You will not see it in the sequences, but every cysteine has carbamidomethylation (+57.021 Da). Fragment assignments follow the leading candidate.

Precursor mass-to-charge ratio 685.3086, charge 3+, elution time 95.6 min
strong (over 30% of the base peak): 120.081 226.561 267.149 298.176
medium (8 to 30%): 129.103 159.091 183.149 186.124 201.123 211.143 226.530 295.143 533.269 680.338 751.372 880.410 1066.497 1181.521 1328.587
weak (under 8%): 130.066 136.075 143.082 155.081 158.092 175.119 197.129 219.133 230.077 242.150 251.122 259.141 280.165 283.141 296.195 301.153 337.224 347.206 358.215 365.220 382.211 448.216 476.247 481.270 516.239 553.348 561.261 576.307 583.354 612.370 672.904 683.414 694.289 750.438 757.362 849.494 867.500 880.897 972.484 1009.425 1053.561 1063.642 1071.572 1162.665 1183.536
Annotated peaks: 175.119 y1, 347.206 y3, 476.247 y4, 533.269 y5, 680.338 y6, 751.372 y7, 880.410 y8, 1066.497 y9, 1181.521 y10, 1328.587 y11, 757.362 y13++, 295.143 b2, 158.092 y1-NH3, 259.141 y2-NH3, 516.239 y5-NH3, 267.149 a2, 186.124 internal GK, 301.153 internal DGK, 448.216 internal DGKF, 120.081 immonium F, 159.091 immonium W
Ranking:
#1 FFMDGKFDWEAFGEATR (confident, 99%)
Modified residues: none; Formula: C96H128N22O27S; Monoisotopic mass: 2052.9040 Da; Precursor mass error: -0.0 ppm; Matched intensity: 51%; Bonds covered: 12 of 16; Precursor neutral mass: 2052.904 Da; Residues the ladder does not order: M3-D4, G5-K6, A15-T16

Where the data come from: The sample was prepared from Fervidobacterium changbaicum. Bead-beating protein extraction, short SDS-PAGE migration, single band excision, cysteine alkylation, trypsin digestion; Exploris 480 data-dependent acquisition, label-free spectral counting. Conditions of this sample: strain: CBS-1; genome: CP026721. Enzyme: trypsin. Instrument: Orbitrap Exploris 480.